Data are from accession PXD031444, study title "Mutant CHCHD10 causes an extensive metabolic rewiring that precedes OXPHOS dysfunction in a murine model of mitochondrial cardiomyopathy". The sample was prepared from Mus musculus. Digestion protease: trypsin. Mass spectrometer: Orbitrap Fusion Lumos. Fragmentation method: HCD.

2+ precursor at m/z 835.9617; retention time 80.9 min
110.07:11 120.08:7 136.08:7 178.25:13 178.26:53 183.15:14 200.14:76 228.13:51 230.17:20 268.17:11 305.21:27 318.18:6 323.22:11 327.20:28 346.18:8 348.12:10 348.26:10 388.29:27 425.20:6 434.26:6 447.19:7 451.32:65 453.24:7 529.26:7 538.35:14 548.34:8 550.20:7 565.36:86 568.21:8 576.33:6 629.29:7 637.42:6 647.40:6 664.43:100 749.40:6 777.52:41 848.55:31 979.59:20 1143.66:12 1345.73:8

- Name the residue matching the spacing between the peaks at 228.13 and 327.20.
  The residue matching the gap of 99.07 is valine (V), residue mass 99.07.

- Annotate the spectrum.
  {"451.32": "y1 +K[TMTpro]", "565.36": "y2 +N", "664.43": "y3 +V", "777.52": "y4 +I", "848.55": "y5 +A", "979.59": "y6 +M", "228.13": "b2 +NL", "327.20": "b3 +V", "529.26": "b5 +DS", "548.34": "y2-NH3", "647.40": "y3-NH3", "425.20": "b4-NH3", "200.14": "a2", "136.08": "imm Y", "305.21": "intact tag"}

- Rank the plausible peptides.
  NLVDSYMAIVNK[TMTpro] (near certain)

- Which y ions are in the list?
  y1, y2, y3, y4, y5 and y6.

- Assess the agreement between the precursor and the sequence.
  Compared with the calculated m/z (835.9590), the error amounts to +3.3 ppm.

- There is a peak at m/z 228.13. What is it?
  The peak at m/z 228.13 comes from b2, that is, the first 2 residues (NL), charge 1+.